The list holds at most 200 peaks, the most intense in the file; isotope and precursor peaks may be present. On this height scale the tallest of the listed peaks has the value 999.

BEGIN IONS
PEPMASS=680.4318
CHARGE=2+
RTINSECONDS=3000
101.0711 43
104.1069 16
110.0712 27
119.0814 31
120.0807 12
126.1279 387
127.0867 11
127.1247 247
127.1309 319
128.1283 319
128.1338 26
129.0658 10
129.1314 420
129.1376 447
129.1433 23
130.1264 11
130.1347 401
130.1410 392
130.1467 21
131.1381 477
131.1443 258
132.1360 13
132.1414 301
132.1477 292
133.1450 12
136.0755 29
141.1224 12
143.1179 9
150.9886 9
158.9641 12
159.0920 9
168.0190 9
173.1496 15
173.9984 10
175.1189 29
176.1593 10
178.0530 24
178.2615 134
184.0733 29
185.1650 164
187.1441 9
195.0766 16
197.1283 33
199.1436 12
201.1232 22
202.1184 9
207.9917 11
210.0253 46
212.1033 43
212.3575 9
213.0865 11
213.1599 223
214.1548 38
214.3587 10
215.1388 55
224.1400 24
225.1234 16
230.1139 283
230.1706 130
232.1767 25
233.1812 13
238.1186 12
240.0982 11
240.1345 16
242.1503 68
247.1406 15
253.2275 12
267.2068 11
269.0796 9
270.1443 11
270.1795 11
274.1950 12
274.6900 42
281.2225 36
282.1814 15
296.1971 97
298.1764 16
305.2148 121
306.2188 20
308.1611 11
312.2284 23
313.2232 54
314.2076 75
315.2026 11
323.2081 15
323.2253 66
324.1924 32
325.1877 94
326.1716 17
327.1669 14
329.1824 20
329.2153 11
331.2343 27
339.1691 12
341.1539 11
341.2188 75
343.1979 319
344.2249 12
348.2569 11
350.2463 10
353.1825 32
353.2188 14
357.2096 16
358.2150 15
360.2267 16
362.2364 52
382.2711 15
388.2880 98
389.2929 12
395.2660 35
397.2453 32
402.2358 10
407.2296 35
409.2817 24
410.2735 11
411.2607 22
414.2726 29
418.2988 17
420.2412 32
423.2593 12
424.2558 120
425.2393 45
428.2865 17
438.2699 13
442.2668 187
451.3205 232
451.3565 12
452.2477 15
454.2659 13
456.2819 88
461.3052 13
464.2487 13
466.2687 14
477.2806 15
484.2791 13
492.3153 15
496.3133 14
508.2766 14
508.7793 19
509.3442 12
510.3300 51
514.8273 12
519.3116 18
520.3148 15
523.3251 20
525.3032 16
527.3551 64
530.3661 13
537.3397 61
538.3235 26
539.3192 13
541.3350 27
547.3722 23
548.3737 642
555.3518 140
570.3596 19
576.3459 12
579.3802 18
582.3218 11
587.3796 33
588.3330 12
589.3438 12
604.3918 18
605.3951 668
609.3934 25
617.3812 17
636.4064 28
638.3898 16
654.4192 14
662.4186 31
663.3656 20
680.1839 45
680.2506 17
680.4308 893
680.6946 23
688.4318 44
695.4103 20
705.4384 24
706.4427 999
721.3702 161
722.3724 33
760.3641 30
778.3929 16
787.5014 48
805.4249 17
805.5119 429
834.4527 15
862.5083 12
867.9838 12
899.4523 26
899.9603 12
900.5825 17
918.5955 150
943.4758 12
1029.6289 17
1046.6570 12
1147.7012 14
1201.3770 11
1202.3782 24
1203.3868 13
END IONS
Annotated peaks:
y1 451.3205
y2 548.3737
y3 605.3951
y4 706.4427
y5 805.5119
y6 918.5955
y7 1046.6570
y8 1147.7012
b2 213.1599
b3 314.2076
b4 442.2668
b5 555.3518
b6 654.4192
y2-H2O 530.3661
y4-H2O 688.4318
y5-H2O 787.5014
y6-H2O 900.5825
y7-NH3 1029.6289
y7-H2O++ 514.8273
b3-H2O 296.1971
b4-H2O 424.2558
b4-NH3 425.2393
b5-H2O 537.3397
b5-NH3 538.3235
b6-H2O 636.4064
a2 185.1650
a4 414.2726
a5 527.3551
precursor++ 680.4308
internal LT-CO 187.1441
internal LT-H2O 197.1283
internal VT 201.1232
internal TQ-CO 202.1184
internal TQ-H2O 212.1033
internal QL-CO 214.1548
internal LT 215.1388
internal TQ 230.1139
internal QL 242.1503
internal LTQ-H2O 325.1877
internal QLV 341.2188
internal LTQ 343.1979
internal LTQL 456.2819
Imm-Q 101.0711
tag ion 305.2148
reporter 126.1279
reporter 127.1247
reporter 127.1309
reporter 128.1283
reporter 128.1338
reporter 129.1314
reporter 129.1376
reporter 129.1433
reporter 130.1347
reporter 130.1410
reporter 130.1467
reporter 131.1381
reporter 131.1443
reporter 132.1360
reporter 132.1414
reporter 132.1477
reporter 133.1450
tag ion 13C 306.2188
Potential peptides:
#1 VLTQLVTGPK[TMTpro] (99%)
Error: +2.4 ppm; Matched intensity: 79%; Backbone bonds with an ion: 8 of 9; Measured neutral mass: 1358.849 Da; Residues whose order the peaks leave open: V1-L2

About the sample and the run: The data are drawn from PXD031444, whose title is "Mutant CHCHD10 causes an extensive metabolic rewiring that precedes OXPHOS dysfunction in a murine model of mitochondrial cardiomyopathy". Sample from Mus musculus. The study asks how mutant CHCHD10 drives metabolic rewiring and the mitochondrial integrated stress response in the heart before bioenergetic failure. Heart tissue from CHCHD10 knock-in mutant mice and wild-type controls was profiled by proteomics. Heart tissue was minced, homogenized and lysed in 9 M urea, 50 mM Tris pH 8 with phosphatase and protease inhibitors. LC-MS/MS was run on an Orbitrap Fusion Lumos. Recorded for this sample: material: heart. Digestion: trypsin. For these measurements the instrument was Orbitrap Fusion Lumos and fragmentation was done by HCD.